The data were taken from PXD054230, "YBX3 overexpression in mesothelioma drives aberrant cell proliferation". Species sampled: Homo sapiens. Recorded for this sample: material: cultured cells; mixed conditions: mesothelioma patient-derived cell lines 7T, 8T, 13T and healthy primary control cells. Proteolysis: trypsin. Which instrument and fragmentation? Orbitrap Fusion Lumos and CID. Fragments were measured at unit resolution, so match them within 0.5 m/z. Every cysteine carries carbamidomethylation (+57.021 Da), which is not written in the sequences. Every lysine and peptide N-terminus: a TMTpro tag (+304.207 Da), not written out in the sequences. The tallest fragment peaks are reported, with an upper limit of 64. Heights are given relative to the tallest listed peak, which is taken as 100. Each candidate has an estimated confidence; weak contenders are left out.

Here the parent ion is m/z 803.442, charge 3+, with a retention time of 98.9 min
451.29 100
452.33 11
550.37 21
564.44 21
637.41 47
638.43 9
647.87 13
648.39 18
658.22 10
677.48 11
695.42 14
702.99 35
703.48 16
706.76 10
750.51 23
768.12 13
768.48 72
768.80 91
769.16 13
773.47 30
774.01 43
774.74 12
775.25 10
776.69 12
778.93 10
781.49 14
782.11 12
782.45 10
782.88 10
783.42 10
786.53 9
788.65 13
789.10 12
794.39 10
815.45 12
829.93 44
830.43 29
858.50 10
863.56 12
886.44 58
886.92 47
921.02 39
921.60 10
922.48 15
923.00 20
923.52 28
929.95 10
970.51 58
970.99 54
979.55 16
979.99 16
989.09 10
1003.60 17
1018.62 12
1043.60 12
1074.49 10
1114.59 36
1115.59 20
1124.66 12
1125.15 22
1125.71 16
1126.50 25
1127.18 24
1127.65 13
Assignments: y1 (451.29) | b13^2+ (886.44) | b15-18^2+ (970.51) | y3 (637.41) | b12^2+ (829.93) | b14-18^2+ (921.02) | b7 (1114.59) | b11^2+ (773.47) | y4 (750.51) | y2 (550.37) | b7 13C (1115.59) | b15^2+ (979.55) | y9^2+ (647.87) | b6 (1043.60) | y5 (863.56) | y1 13C (452.33) | b14^2+ (929.95) | y3 13C (638.43)
Candidate: VMYTPM(ox)APGNYLISVK
How sure: about even
Runners-up: VM(ox)YTPMAPGNYLISVK - less likely
Protein's organism: Homo sapiens